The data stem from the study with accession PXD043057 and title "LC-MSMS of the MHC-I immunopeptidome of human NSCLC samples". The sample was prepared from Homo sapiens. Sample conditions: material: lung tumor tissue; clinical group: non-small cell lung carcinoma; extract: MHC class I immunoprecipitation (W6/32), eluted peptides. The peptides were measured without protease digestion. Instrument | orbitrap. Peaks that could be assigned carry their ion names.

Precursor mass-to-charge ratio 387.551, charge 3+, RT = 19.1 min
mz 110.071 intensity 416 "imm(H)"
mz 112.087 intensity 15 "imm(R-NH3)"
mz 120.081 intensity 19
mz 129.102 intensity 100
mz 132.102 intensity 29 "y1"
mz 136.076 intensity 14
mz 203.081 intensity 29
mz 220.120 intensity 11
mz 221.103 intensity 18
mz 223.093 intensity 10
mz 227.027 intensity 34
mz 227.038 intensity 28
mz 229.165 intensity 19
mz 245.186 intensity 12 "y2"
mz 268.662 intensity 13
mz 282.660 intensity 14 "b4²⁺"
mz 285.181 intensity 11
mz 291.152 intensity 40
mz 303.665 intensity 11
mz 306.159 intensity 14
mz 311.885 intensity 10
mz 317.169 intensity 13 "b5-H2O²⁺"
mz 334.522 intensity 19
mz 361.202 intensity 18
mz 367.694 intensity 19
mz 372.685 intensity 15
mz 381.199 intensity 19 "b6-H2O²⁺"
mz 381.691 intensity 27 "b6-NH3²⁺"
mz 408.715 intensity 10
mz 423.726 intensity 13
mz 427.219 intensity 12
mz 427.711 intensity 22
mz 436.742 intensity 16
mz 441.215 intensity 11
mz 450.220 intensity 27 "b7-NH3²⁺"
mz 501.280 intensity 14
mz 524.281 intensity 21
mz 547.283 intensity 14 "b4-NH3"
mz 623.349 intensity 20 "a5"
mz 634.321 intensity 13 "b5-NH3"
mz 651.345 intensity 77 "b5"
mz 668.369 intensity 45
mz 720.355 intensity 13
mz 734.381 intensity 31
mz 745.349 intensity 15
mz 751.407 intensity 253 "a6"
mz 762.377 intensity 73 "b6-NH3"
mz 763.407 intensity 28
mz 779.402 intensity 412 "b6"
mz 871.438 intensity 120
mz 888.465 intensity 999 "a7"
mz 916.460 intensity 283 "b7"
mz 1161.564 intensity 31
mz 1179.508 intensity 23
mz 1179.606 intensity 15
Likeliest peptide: RRNHSQHIL (confidence 0.99)
PTMs: none; Formula: C48H81N21O13; Calculated monoisotopic mass: 1159.6323 Da; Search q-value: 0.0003; Organism: Homo sapiens; Observed mass: 1159.631 Da